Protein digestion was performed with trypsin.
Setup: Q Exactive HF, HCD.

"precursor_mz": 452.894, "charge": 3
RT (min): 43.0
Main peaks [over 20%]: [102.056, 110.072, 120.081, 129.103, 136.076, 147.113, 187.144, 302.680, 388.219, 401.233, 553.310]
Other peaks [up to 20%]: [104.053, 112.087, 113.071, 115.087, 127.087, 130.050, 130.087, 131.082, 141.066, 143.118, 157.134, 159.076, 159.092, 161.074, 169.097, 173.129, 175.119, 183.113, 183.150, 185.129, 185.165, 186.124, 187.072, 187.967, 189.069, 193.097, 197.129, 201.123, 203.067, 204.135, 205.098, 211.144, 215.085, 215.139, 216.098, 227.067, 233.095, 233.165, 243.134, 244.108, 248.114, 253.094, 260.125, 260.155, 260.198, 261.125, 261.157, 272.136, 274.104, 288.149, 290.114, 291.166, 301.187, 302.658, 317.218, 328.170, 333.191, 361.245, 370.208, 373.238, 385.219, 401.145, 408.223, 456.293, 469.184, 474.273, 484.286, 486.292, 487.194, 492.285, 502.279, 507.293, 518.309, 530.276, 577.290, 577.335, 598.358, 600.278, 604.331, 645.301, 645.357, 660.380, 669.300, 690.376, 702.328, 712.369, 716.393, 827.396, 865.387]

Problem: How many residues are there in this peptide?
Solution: Its length is 11 residues.

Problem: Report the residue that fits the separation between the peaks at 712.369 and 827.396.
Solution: That is a gap of 115.027, so it matches aspartate (D) (residue mass 115.027).

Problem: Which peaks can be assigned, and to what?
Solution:
ion	m/z
imm Y	136.076
y1	147.113
y1-H2O	129.103
b3	401.233
imm E	102.056
y4	492.285
y1-NH3	130.087
y2	260.198
b2	288.149
a3	373.238
y3	361.245
imm M	104.053
b4	530.276
b6	702.328
b5	645.301
y6	712.369
y4-H2O	474.273
imm R-NH3	112.087
a4	502.279
b7	865.387
a2	260.155
y7	827.396

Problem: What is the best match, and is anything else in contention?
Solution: RMLEDGYMTIK, 99%

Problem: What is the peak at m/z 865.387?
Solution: The peak at m/z 865.387 comes from b7, that is, the first 7 residues (RMLEDGY), charge 1+.

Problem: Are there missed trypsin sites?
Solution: 1, on the C-terminal side of R1.